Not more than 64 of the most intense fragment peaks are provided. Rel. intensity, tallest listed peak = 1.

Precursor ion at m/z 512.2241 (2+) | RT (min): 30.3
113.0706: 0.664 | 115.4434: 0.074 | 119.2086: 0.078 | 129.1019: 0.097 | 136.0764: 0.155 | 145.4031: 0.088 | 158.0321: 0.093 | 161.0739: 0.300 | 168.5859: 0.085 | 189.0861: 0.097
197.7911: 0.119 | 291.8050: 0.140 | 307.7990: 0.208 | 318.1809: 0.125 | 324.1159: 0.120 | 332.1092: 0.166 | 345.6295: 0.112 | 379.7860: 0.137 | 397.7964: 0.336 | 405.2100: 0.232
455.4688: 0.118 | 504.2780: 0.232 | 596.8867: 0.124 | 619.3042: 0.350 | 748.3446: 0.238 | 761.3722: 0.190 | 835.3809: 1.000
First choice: GMSEDVSGNK
Certainty: 0.99
Mods: none; Elemental formula: C39H66N12O18S; Precursor mass error: -0.2 ppm; Explained intensity: 48%; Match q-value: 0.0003; Stretches of unproven order: G1-M2, G8-K10
Matched peaks: 318.1809 = y3+, 405.2100 = y4+, 504.2780 = y5+, 619.3042 = y6+, 748.3446 = y7+, 835.3809 = y8+, 129.1019 = y1-H2O+, 161.0739 = a2+, 332.1092 = internal SED

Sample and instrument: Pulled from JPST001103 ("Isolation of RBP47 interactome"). The sample material stems from Arabidopsis thaliana. Recorded for this sample: material: leaf; extract: anti-GFP immunoprecipitate, on-bead tryptic digest. Proteolysis was carried out with trypsin. What were the spectra measured on? LTQ Orbitrap.